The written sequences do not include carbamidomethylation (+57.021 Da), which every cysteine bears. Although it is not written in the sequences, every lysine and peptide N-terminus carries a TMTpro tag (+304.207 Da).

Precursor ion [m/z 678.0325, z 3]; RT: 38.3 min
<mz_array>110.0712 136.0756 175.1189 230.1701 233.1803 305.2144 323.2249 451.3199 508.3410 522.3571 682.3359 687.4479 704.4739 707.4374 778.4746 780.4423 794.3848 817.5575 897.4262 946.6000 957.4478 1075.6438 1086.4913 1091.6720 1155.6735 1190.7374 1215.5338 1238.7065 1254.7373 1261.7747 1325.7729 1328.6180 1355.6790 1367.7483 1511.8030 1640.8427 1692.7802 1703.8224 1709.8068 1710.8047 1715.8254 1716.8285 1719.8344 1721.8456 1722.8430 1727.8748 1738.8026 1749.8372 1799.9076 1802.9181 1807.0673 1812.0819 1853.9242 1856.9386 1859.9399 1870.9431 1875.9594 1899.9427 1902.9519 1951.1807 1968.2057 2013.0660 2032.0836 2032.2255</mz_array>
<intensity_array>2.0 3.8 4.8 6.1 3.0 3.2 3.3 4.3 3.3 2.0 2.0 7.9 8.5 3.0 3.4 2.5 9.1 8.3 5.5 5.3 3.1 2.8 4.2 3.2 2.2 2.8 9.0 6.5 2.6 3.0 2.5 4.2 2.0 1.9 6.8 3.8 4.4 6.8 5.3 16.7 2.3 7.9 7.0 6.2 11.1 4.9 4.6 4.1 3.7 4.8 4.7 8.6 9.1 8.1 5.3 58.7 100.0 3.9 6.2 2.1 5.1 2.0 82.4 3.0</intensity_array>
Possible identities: {"SEGSEYEEIPKR": "60%", "SEGSEYEELPKR": "40%"}
Measured neutral mass: 2031.076 Da
Fragment assignments (best match):
- y1+, 175.12
- y3+, 704.47
- y4+, 817.56
- y5+, 946.60
- y6+, 1075.64
- y7+, 1238.71
- y8+, 1367.75
- y10+, 1511.80
- y11+, 1640.84
- b5+, 794.38
- b6+, 957.45
- b7+, 1086.49
- b8+, 1215.53
- b9+, 1328.62
- y3-NH3+, 687.45
- precursor+, 2032.08
- immonium Y, 136.08
- tag ion, 305.21

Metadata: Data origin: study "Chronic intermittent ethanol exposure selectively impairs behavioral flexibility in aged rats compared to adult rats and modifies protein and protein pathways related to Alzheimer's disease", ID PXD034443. The sample comes from Rattus norvegicus. The sample: material: hippocampus; time: young adult (8 weeks old at start); tmt mix: ethanol gavage and water gavage rats; fraction: 13. Digestion enzyme: trypsin. These spectra were measured on Q Exactive HF.